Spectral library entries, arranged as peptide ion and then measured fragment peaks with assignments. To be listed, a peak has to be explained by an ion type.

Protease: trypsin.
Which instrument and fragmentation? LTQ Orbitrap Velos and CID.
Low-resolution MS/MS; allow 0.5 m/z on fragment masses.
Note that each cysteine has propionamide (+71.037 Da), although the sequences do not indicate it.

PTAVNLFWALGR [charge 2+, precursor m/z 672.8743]
341.1 122 a(4)
369.2 149 b(4)
416.2 289 y(4)
466.3 123 b(5)-NH3
579.3 171 b(6)-NH3
596.3 247 b(6)
602.3 520 y(5)
603.4 172 y(5) M+1
726.4 119 b(7)-NH3
743.4 123 b(7)
749.4 999 y(6)
750.4 275 y(6) M+1
862.5 389 y(7)
863.5 168 y(7) M+1
912.5 126 b(8)-NH3
976.6 979 y(8)
977.5 309 y(8) M+1
1075.6 262 y(9)
1146.6 422 y(10)
1147.6 197 y(10) M+1
1247.7 131 y(11)
How sure: secure